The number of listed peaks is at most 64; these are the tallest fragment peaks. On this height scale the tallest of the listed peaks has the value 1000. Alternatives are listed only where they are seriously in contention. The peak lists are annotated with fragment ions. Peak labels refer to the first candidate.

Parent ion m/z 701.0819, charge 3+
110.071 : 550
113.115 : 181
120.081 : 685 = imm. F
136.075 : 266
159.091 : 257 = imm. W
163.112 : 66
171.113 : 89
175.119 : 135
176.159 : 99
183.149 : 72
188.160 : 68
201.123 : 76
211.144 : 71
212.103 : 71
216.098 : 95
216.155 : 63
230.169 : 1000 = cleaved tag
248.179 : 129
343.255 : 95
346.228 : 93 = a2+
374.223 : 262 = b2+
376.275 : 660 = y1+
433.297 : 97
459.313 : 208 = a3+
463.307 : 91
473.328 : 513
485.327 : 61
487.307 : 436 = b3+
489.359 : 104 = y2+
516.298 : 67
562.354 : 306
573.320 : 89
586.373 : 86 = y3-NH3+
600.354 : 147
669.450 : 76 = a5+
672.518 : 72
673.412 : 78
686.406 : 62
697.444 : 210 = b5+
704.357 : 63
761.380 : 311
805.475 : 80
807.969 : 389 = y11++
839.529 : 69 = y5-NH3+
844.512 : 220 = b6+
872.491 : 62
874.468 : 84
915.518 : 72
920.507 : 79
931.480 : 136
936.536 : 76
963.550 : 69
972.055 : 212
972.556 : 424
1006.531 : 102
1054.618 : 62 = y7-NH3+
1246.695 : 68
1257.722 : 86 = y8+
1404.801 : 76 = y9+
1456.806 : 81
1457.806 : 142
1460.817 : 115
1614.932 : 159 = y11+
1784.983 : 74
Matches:
1) (tmt)-GSIPIFWSQRPNLK(tmt) - probable
Molecular formula: C93[13C]8H159N23[15N]2O23
Cleavages seen: 6 of 13
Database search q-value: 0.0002
Neutral mass: 2100.224 Da
Order not fixed by the main ion series: G1-S2, P4-I5, W7-N12

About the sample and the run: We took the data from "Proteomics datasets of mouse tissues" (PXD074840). Species sampled: Mus musculus. Sample conditions: strain: C57BL/6N; sex: male and female mixed in TMT set. Proteolysis: trypsin. Fragmentation by HCD; spectra measured on Orbitrap Exploris 240.